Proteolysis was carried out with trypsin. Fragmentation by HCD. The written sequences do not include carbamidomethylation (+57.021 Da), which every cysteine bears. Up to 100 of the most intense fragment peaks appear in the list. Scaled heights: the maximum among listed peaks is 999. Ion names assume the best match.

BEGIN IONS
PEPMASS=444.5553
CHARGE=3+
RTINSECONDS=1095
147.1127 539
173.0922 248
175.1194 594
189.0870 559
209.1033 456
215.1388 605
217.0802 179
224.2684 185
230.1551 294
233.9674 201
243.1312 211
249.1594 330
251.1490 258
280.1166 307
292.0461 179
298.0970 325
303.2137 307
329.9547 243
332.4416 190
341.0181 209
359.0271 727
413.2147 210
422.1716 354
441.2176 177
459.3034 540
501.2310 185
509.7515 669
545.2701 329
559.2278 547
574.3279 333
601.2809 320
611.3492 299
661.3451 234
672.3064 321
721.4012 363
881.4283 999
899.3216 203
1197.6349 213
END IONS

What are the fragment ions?
y1: 175.1194
int(AH): 209.1033
a2: 215.1388
y4++: 230.1551
b2: 243.1312
int(HC): 298.0970
y2: 303.2137
y7++: 441.2176
y4: 459.3034
y8-NH3++: 501.2310
y8++: 509.7515
y9++: 545.2701
y5: 574.3279
y10-NH3++: 601.2809
y6: 721.4012
y7: 881.4283

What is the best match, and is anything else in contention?
LEAHCFDGVKR - 99%

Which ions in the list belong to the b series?
b2.

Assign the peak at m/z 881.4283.
Peak m/z 881.4283 -> y7: the last 7 residues (CFDGVKR), charge 1+.

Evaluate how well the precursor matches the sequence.
The mass error is -0.9 ppm, as the calculated m/z is 444.5557.

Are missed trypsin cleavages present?
1 found, after K10.